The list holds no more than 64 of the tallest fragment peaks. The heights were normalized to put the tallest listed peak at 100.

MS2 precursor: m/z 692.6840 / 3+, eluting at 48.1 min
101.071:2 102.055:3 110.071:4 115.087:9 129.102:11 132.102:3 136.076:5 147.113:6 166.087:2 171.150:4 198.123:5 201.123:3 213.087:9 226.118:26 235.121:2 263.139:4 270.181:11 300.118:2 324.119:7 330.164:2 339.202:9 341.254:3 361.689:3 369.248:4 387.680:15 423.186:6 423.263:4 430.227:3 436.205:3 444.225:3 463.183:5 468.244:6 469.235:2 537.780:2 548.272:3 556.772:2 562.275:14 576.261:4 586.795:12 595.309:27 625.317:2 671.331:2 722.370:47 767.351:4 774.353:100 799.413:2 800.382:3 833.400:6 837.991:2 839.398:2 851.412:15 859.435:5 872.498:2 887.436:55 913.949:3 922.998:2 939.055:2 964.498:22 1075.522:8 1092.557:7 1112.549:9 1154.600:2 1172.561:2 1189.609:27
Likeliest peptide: YRQNPDIPQLEPSDYLK (confidence 99%)
Elemental formula: C93H142N24O30; Matched intensity: 81%; Bond coverage: 11 of 16; Protein match: Peroxisomal bifunctional enzyme (EHHADH, Q08426); Protein positions: 683-699; Protein's organism: Homo sapiens; Order not fixed by the main ion series: Y1-N4, S13-D14, Y15-L16
What each peak is: Imm-Q = 101.071, Imm-E = 102.055, y_1-18 = 129.102, Imm-Y = 136.076, y_1 = 147.113, internal-PQ-28 = 198.123, internal-PD = 213.087, internal-PQ = 226.118, internal-PSD = 300.118, b_5^2 = 330.164, internal-IPQ = 339.202, y_6^2 = 361.689, b_6^2 = 387.680, y_3 = 423.263, b_7^2 = 444.225, internal-PSDY = 463.183, internal-PQLE = 468.244, y_9-18^2 = 537.780, b_9^2 = 556.772, b_4 = 562.275, y_10-17^2 = 586.795, y_10^2 = 595.309, y_5 = 625.317, y_6 = 722.370, b_6 = 774.353, y_7-18 = 833.400, y_7 = 851.412, b_7 = 887.436, y_8 = 964.498, y_9-17 = 1075.522, y_9 = 1092.557, b_9 = 1112.549, y_10 = 1189.609

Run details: The biological material was derived from Homo sapiens. Tandem mass spectra were obtained by HCD.